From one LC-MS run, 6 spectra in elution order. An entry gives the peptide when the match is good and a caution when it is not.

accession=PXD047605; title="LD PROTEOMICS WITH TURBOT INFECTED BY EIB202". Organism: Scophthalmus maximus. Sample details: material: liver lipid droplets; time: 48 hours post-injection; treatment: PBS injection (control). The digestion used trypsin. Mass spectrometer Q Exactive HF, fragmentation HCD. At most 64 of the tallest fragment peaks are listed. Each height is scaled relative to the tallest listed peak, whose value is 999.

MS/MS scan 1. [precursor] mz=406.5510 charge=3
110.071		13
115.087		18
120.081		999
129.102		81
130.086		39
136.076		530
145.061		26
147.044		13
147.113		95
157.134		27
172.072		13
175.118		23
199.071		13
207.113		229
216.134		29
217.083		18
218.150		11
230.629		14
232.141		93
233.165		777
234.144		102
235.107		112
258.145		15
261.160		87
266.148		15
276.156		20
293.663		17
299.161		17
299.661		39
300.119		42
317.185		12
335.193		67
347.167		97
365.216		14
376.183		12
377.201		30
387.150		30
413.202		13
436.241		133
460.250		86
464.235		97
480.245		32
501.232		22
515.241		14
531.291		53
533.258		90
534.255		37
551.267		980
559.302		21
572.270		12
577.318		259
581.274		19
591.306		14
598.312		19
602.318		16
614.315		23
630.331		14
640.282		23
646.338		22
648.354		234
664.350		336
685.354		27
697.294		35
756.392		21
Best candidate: IKEDGAAALDGR with an M+2 precursor
Match probability: 80%
Interpreted peaks:
m/z 175.118: y1
m/z 230.629: y4^2+
m/z 232.141: y2
m/z 266.148: y5^2+
m/z 347.167: y3
m/z 460.250: y4
m/z 531.291: y5
m/z 602.318: y6
m/z 614.315: b6
m/z 685.354: b7
m/z 756.392: b8

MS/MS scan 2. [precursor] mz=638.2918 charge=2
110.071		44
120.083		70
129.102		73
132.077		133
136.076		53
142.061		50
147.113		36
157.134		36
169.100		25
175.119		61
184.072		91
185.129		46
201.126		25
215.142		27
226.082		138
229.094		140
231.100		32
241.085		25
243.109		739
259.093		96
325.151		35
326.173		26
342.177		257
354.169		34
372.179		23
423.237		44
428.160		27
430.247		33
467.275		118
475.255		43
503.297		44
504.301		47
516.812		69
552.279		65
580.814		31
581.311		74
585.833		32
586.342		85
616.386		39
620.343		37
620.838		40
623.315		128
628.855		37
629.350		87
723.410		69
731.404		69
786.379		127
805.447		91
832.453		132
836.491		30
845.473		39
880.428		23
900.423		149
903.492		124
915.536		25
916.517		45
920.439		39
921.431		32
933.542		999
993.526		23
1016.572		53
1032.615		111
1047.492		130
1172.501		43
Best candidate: (cam)-GNFNYAEFTR
Match probability: 70%
Interpreted peaks:
m/z 120.083: imm(F)
m/z 136.076: imm(Y)
m/z 175.119: y1
m/z 229.094: b2
m/z 423.237: y3
m/z 552.279: y4
m/z 623.315: y5
m/z 786.379: y6
m/z 900.423: y7
m/z 1047.492: y8

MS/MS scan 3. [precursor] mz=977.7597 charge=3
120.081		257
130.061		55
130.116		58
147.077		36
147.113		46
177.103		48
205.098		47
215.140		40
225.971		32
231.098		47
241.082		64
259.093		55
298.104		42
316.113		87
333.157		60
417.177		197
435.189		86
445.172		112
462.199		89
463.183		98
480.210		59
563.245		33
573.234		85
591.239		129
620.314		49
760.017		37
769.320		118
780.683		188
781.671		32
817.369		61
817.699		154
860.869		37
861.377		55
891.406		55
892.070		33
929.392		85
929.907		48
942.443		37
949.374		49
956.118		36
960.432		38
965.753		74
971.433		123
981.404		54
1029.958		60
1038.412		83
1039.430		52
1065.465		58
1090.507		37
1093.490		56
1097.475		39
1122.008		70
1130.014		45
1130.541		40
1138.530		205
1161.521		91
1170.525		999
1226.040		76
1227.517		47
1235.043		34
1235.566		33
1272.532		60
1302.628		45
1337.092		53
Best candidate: EEGFQPGGASLHSIM(ox)TPHGPDGEC(cam)FEK with an M+1 precursor
Match probability: 85%
Matched intensity: 66%
Interpreted peaks:
m/z 120.081: imm(F)
m/z 147.113: y1
m/z 177.103: internal GF-28
m/z 205.098: internal GF
m/z 231.098: a2
m/z 241.082: b2-18
m/z 259.093: b2
m/z 298.104: b3-18
m/z 316.113: b3
m/z 333.157: internal GFQ
m/z 435.189: a4
m/z 445.172: b4-18
m/z 462.199: internal EGFQ
m/z 463.183: b4
m/z 563.245: a5
m/z 573.234: b5-18
m/z 591.239: b5
m/z 769.320: y6
m/z 860.869: y15^2+
m/z 861.377: y15^2+ iso1
m/z 891.406: y25^3+
m/z 929.392: y16^2+
m/z 971.433: precursor-18^3+
m/z 981.404: y8
m/z 1038.412: y9
m/z 1093.490: y20^2+
m/z 1122.008: y21^2+
m/z 1138.530: y22-64^2+
m/z 1161.521: y22-18^2+
m/z 1170.525: y22^2+
m/z 1226.040: y23-17^2+
m/z 1272.532: y11

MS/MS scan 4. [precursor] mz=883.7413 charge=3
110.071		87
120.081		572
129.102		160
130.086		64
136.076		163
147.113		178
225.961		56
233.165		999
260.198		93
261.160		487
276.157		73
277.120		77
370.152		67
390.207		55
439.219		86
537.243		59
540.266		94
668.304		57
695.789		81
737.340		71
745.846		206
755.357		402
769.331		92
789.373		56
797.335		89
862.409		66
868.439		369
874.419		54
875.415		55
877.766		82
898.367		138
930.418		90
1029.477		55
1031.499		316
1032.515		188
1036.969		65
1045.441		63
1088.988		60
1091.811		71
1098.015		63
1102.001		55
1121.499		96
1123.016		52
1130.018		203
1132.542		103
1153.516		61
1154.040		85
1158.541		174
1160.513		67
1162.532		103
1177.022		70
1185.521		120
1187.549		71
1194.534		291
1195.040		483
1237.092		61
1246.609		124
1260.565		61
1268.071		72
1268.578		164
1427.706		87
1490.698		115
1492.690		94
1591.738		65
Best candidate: LFEGENVHMTPM(ox)NTYISQTYEK with an M+1 precursor
Match probability: 95%
Matched intensity: 76%
Interpreted peaks:
m/z 110.071: imm(H)
m/z 120.081: imm(F)
m/z 129.102: y1-18
m/z 130.086: y1-17
m/z 136.076: imm(Y)
m/z 147.113: y1
m/z 233.165: a2
m/z 261.160: b2
m/z 276.157: y2
m/z 277.120: internal FE
m/z 370.152: internal HMT
m/z 390.207: b3
m/z 439.219: y3
m/z 540.266: y4
m/z 737.340: y6-18
m/z 745.846: y12^2+
m/z 755.357: y6
m/z 789.373: b7
m/z 868.439: y7
m/z 930.418: y15^2+
m/z 1031.499: y8
m/z 1036.969: y17^2+
m/z 1098.015: y19-64^2+
m/z 1121.499: y19-17^2+
m/z 1130.018: y19^2+
m/z 1132.542: y9
m/z 1158.541: b10
m/z 1162.532: y20-64^2+
m/z 1185.521: y20-18^2+
m/z 1194.534: y20^2+
m/z 1195.040: y20^2+ iso1
m/z 1246.609: y10
m/z 1268.071: y21^2+
m/z 1268.578: y21^2+ iso1
m/z 1490.698: y12
m/z 1591.738: y13

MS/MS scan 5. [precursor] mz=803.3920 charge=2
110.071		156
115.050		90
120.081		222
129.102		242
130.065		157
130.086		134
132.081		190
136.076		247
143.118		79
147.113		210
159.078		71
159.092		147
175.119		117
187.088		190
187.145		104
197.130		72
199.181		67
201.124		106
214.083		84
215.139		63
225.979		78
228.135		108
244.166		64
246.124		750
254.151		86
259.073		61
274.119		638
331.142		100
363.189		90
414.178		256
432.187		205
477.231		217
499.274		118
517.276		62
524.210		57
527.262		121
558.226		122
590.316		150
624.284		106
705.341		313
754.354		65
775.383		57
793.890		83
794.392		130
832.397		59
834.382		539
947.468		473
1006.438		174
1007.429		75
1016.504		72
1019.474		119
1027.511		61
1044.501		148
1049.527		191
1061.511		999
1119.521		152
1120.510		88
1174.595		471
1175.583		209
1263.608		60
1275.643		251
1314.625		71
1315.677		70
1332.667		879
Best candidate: SWGTINLEDINSEK
Match probability: 99%
Matched intensity: 65%
Interpreted peaks:
m/z 129.102: y1-18
m/z 130.086: y1-17
m/z 147.113: y1
m/z 159.078: internal GT
m/z 159.092: imm(W)
m/z 187.145: internal TI-28
m/z 197.130: internal TI-18
m/z 215.139: internal TI
m/z 228.135: internal IN
m/z 246.124: a2
m/z 274.119: b2
m/z 331.142: b3
m/z 363.189: y3
m/z 414.178: b4-18
m/z 432.187: b4
m/z 477.231: y4
m/z 527.262: b5-18
m/z 590.316: y5
m/z 705.341: y6
m/z 794.392: precursor-18^2+
m/z 834.382: y7
m/z 947.468: y8
m/z 1061.511: y9
m/z 1174.595: y10
m/z 1275.643: y11
m/z 1332.667: y12

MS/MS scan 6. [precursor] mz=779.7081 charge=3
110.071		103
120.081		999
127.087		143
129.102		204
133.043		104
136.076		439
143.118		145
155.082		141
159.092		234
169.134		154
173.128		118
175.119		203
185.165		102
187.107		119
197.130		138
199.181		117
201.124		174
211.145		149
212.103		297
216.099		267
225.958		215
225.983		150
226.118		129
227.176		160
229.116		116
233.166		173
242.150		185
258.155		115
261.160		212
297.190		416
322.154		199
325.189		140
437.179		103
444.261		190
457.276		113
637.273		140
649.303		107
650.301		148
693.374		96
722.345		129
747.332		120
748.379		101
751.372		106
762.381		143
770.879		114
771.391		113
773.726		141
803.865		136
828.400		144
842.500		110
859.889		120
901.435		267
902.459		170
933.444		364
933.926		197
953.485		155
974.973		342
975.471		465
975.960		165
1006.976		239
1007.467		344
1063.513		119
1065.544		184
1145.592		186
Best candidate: GPGLFFILPC(cam)TDSFINVDM(ox)R and a sodium ion in place of a proton (+21.982 Da), position not fixed by the fragments
Match probability: 40%
Interpreted peaks:
m/z 120.081: imm(F)
m/z 127.087: a2
m/z 133.043: imm(C(cam))
m/z 155.082: b2
m/z 175.119: y1
m/z 212.103: b3
m/z 258.155: y2-64
m/z 297.190: a4
m/z 322.154: y2
m/z 325.189: b4
m/z 437.179: y3
m/z 650.301: y5
m/z 859.889: y14^2+
m/z 901.435: y15-64^2+
m/z 933.444: y15^2+
m/z 974.973: y16-64^2+
m/z 975.471: y16-64^2+ iso1
m/z 1006.976: y16^2+
m/z 1063.513: y17^2+